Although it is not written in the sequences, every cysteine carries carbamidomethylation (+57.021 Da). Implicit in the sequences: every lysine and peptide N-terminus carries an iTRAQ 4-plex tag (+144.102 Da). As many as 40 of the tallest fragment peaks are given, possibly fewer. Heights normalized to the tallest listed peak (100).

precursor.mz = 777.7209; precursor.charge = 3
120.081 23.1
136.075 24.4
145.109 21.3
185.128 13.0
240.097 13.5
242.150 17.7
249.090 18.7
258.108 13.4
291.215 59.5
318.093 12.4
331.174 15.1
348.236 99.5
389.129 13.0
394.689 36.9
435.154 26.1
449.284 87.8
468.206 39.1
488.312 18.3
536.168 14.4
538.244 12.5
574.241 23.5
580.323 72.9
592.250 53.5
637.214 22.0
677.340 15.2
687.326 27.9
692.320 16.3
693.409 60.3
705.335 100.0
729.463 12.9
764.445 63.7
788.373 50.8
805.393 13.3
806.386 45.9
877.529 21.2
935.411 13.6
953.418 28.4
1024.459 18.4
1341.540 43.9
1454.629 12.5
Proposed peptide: ADCTITM(+15.99)ADSDLLALMTGK
Est. probability: 0.99
Molecular formula: C91[13C]6H167N23[15N]2O34S3 | Theoretical neutral mass: 2330.1411 Da | Precursor mass error: -0.1 ppm | Share of listed intensity explained: 80% | Bonds covered: 14 of 18 | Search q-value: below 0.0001 | Protein match: Sterol carrier protein 2 (Scp2, P32020) | Protein positions: 493-511 | Residues the ladder does not order: A1-D2, C3-T4, D9-D11
What each peak is: 145.11: intact tag, 185.13: internal-LA, 249.09: internal-TM(+15.99), 291.22: y1, 318.09: internal-DSD, 331.17: b2, 348.24: y2, 389.13: internal-ADSD, 435.15: internal-TM(+15.99)AD, 449.28: y3, 574.24: b4-H2O, 580.32: y4, 592.25: b4, 677.34: a5, 687.33: b5-H2O, 693.41: y5, 705.34: b5, 764.45: y6, 788.37: b6-H2O, 805.39: y14-NH3^2, 806.39: b6, 877.53: y7, 935.41: b7-H2O, 953.42: b7, 1024.46: b8, 1341.54: b11, 1454.63: b12

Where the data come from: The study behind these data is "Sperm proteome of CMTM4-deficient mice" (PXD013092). Sample source (organism): Mus musculus. Sample conditions: material: sperm; itraq mix: Cmtm4 knockout and wild type. The peptides result from digestion with trypsin. Analysis was carried out on Q Exactive.